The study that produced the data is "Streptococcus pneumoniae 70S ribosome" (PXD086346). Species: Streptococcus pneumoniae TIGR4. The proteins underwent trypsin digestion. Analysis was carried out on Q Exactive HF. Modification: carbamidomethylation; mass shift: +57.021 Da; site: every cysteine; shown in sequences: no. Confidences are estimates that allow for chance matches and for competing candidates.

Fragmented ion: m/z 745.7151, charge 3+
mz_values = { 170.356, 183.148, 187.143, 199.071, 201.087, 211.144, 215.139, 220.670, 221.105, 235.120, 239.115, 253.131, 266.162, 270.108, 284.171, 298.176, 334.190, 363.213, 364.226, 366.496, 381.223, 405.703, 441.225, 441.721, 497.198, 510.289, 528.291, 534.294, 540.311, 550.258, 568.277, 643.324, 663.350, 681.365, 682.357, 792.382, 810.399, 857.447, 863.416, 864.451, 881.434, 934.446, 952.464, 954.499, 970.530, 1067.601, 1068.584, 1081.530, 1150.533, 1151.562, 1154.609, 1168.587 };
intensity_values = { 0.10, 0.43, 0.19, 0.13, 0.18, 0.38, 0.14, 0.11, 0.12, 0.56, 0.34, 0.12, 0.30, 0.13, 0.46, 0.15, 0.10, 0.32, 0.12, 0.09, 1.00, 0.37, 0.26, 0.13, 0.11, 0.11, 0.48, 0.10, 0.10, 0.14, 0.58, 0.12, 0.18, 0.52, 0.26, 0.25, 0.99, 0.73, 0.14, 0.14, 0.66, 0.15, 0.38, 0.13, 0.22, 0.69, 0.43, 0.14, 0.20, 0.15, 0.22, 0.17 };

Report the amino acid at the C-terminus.
It is lysine (K).

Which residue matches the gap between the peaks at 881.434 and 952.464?
Peak-to-peak difference 71.030; matches alanine (A), residue mass 71.037.

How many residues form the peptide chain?
The peptide has 20 residues.

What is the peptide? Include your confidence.
HTITDLEAAESPLLTDFPHK (prob. 99%)

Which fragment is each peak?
{"381.223": "y3", "810.399": "b7", "857.447": "y7", "1067.601": "y9", "881.434": "b8", "568.277": "b5", "235.120": "int PH", "681.365": "b6", "528.291": "y4", "284.171": "y2", "183.148": "int PL-CO", "952.464": "b9", "211.144": "int PL", "405.703": "b7++", "239.115": "b2", "363.213": "y3-H2O", "266.162": "y2-H2O", "441.225": "b8++", "792.382": "b7-H2O", "1154.609": "y10", "970.530": "y8", "1150.533": "b11-H2O", "187.143": "int TI-CO", "201.087": "int EA", "663.350": "b6-H2O", "934.446": "b9-H2O", "298.176": "int SPL", "215.139": "int TI", "863.416": "b8-H2O", "550.258": "b5-H2O", "1081.530": "b10", "643.324": "y5", "221.105": "b2-H2O", "534.294": "y9++", "334.190": "b3-H2O"}